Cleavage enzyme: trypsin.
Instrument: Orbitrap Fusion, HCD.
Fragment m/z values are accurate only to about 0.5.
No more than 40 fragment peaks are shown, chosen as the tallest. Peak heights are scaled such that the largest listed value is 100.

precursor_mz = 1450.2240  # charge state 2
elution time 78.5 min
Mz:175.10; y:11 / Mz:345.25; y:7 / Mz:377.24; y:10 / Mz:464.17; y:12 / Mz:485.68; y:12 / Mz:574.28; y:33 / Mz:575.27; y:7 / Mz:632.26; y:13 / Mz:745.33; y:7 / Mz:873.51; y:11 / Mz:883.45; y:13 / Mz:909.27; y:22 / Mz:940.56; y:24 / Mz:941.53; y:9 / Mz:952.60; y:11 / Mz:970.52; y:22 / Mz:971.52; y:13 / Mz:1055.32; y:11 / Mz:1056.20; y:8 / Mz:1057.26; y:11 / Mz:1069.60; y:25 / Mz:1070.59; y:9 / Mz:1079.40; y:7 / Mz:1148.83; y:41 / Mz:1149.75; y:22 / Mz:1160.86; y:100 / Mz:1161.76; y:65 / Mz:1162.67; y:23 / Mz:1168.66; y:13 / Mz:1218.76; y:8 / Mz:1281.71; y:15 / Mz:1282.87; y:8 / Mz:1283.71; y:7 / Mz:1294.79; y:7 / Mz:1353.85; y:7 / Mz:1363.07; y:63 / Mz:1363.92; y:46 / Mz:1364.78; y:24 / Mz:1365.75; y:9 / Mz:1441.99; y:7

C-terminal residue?
Arginine, symbol R.

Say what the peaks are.
- y1 +R, 175.10
- y5, 574.28
- y8 +PVL, 883.45
- y9 +G, 940.56
- y10 +E, 1069.60
- y11 +V, 1168.66
- y12 +L, 1281.71
- y18++, 970.52
- y23++, 1218.76
- b3 +[-17.0265]-QHQ, 377.24
- b4 +S, 464.17
- b6 +PA, 632.26
- b7 +L, 745.33
- b8 +Q, 873.51
- b26++, 1363.07
- p-NH3++, 1441.99
- y5 13C, 575.27
- y9 13C, 941.53
- y10 13C, 1070.59
- y12 13C, 1282.87

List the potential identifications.
* [-17.0265]-QHQSPALQSTDDEVVLVEGPVLPQSSR (prob. 99%)

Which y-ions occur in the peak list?
y1, y5, y8, y9, y10, y11, y12, y18 and y23.

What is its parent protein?
NFATC2-interacting protein (Nfatc2ip, O09130), residues 230 to 256.

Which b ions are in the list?
b3, b4, b6, b7, b8 and b26.